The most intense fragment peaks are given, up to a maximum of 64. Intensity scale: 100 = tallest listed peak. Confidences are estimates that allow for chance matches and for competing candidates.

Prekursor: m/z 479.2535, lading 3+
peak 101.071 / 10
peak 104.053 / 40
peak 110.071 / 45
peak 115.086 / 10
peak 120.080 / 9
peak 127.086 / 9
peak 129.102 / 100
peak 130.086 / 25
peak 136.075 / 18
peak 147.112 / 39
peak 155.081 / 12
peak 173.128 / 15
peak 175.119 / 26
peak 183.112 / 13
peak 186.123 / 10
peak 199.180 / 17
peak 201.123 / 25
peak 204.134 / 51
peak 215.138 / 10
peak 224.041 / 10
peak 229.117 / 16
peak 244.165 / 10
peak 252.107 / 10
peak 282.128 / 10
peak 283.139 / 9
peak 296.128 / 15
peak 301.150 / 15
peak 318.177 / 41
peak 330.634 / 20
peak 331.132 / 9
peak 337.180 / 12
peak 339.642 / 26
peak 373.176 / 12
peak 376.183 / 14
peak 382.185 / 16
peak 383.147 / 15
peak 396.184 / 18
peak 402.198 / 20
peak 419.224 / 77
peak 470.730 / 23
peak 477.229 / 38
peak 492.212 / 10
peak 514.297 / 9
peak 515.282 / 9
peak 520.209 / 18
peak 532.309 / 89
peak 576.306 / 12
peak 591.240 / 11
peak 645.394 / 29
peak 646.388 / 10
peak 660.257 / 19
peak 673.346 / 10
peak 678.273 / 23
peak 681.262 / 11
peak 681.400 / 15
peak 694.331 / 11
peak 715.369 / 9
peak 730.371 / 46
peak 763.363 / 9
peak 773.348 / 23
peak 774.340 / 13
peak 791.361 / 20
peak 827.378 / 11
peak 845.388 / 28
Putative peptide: MNHHASLIITNGK - tentative; alternatively MNHHASLILTNGK - tentative
The sequence fits with Ile and with Leu.
Interpreted peaks for the leading candidate:
* 129.102 = y1-H2O
* 532.309 = y5
* 419.224 = y4
* 204.134 = y2
* 110.071 = imm. H
* 318.177 = y3
* 104.053 = imm. M
* 147.112 = y1
* 645.394 = y6
* 339.642 = b6++
* 130.086 = y1-NH3
* 201.123 = int(SL)
* 678.273 = b6
* 773.348 = b7-H2O
* 330.634 = b6-H2O++
* 402.198 = y4-NH3
* 791.361 = b7
* 520.209 = b4
* 396.184 = b7++
* 301.150 = y3-NH3
* 296.128 = b5++
* 173.128 = int(SL-CO)
* 383.147 = b3
* 774.340 = b7-NH3
* 183.112 = int(SL-H2O)
* 591.240 = b5
* 186.123 = y2-H2O
* 252.107 = int(NH)
* 215.138 = int(IT)
* 492.212 = a4
* 514.297 = y5-H2O
* 515.282 = y5-NH3
* 763.363 = a7
* 331.132 = b6-NH3++

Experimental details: Digestion enzyme: trypsin. Mass spectrometer used: Q Exactive HF.